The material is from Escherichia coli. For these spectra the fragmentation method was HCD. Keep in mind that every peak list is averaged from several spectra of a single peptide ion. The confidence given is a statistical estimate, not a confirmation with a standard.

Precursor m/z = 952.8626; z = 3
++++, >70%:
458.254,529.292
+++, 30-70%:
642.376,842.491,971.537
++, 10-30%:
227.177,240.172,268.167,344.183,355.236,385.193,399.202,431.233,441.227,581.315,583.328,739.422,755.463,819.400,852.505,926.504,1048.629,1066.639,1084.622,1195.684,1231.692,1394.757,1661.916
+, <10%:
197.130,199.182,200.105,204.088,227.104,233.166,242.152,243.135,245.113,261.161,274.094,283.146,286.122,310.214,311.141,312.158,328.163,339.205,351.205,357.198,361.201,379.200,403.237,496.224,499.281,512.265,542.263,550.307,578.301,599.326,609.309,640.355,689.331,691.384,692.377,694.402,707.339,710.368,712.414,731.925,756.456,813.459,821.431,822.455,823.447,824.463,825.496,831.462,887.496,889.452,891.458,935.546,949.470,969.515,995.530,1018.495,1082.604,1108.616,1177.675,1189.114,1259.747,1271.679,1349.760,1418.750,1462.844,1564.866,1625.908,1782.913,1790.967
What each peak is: y2 at 361.201, y3 at 458.254, y4 at 529.292, y5 at 642.376, y6 at 755.463, y7 at 842.491, y8 at 971.537, y9 at 1084.622, y10 at 1231.692, y11 at 1394.757, y13 at 1564.866, y14 at 1661.916, y14^2 at 831.462, y15 at 1790.967, b2 at 227.177, b3 at 355.236, b6 at 640.355, b7 at 739.422, b8 at 852.505, b10 at 1066.639, b11 at 1195.684, b13 at 1349.760, b14 at 1462.844, b15 at 1625.908, y3-17 at 441.227, y4-17 at 512.265, y14-18^2 at 822.455, b9-18 at 935.546, b10-18 at 1048.629, b11-18 at 1177.675, a2 at 199.182, EP internal at 227.104, FI-28 internal at 233.166, LQ internal at 242.152, IE internal at 243.135, FI internal at 261.161, PGI internal at 268.167, QPG internal at 283.146, PGM internal at 286.122, YF internal at 311.141, LQP internal at 339.205, TIE internal at 344.183, PGMV internal at 385.193, PGIY internal at 431.233, PGIYF internal at 578.301, PGMVLT internal at 599.326, PGIYFI internal at 691.384, PGIYFI internal+i at 692.377, y6+i at 756.456
Candidate: ILQPGMVLTIEPGIYFIESLLAPWR (confidence 99%)
Molecular formula: C137H214N30O34S
Monoisotopic mass: 2855.5659 Da
Cleavages seen: 19 of 24
From protein: Xaa-Pro dipeptidase (pepQ, P21165)
Residues whose order the peaks leave open: P4-M6, T9-I10, W24-R25